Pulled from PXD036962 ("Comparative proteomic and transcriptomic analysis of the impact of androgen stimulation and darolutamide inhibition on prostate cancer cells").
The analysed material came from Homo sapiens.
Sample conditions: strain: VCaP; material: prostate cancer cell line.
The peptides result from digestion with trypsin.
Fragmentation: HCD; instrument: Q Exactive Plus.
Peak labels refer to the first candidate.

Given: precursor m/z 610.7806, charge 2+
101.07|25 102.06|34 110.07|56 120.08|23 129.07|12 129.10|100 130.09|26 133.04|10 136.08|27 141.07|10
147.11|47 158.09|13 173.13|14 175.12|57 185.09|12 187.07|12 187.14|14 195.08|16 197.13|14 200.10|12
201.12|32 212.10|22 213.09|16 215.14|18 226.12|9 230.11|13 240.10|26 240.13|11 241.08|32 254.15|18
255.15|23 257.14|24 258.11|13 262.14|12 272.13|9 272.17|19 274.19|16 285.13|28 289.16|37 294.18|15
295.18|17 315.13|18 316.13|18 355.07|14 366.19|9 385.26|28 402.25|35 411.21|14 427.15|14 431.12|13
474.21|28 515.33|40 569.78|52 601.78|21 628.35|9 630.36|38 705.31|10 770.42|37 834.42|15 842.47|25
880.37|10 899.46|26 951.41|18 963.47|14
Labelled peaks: 175.12 -> y1 +R | 289.16 -> y2 +N | 402.25 -> y3 +I | 515.33 -> y4 +L | 630.36 -> y5 +D | 834.42 -> y7 +GM[Oxidation] | 963.47 -> y8 +E | 258.11 -> b2 +QE | 158.09 -> y1-NH3 | 272.13 -> y2-NH3 | 770.42 -> y7-CH4SO | 899.46 -> y8-CH4SO | 240.10 -> b2-H2O | 241.08 -> b2-NH3 | 427.15 -> b4-NH3 | 101.07 -> a1 | 230.11 -> a2 | 601.78 -> precursor-H2O^2 | 102.06 -> imm E
Ranking:
* QEEGM[Oxidation]DLINR (0.99)
PTMs: oxidation on M5
Formula: C48H81N15O20S
Bond coverage: 7 of 9
Protein's organism: Homo sapiens
Stretches of unproven order: Q1-E2, G4-M5